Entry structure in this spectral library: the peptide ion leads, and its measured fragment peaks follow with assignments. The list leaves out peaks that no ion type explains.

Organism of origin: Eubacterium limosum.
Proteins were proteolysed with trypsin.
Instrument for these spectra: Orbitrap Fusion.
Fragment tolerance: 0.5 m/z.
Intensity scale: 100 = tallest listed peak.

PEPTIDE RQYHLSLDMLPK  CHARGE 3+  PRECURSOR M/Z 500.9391
244.2 27 = y2
293.1 60 = b4++
349.8 36 = b5++ or y6-H2O++
393.3 69 = b6++ or y7-H2O++
448.2 32 = b3
488.2 60 = y4
507.4 63 = b8++
572.9 100 = b9++
585.3 66 = b4
603.3 16 = y5
629.5 40 = b10++
716.3 20 = y6
803.4 70 = y7
804.4 27 = y7 isotope
Confidence: 99%